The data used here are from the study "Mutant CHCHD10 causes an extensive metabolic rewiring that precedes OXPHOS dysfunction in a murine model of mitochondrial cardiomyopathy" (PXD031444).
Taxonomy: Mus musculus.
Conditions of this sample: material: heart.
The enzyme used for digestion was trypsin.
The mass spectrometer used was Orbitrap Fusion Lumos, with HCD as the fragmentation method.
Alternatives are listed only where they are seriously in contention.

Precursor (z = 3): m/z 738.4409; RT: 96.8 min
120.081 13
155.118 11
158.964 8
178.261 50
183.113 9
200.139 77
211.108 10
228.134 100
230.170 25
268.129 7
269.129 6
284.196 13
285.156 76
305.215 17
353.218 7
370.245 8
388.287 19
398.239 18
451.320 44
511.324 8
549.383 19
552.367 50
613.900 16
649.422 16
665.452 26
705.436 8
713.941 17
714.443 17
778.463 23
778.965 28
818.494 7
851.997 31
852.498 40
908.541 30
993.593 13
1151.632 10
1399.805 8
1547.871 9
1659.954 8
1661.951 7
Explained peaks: 451.320 (y1 +K[TMTpro]) | 552.367 (y2 +T) | 665.452 (y3 +L) | 549.383 (y4^2 +K[TMTpro]) | 613.900 (y5^2 +E) | 649.422 (y6^2 +A) | 713.941 (y7^2 +E) | 778.463 (y8^2 +E) | 851.997 (y9^2 +F) | 908.541 (y10^2 +L) | 993.593 (y12^2 +GI) | 228.134 (b2 +NI) | 285.156 (b3 +G) | 398.239 (b4 +I) | 511.324 (b5 +L) | 1661.951 (b12) | 211.108 (b2-NH3) | 268.129 (b3-NH3) | 200.139 (a2) | 370.245 (a4) | 284.196 (int IGI) | 120.081 (F immonium) | 305.215 (whole tag) | 714.443 (y7^2 13C) | 778.965 (y8^2 13C) | 852.498 (y9^2 13C)
Leading candidate: NIGILFEEAEK[TMTpro]LTK[TMTpro] [99%]
Calculated monoisotopic mass: 2212.2964 Da
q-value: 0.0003
Protein match: Laminin subunit beta-1 (Lamb1, P02469)
Residues: 1245-1258
Organism: Mus musculus
Observed mass: 2212.301 Da
Residues the ladder does not order: N1-I2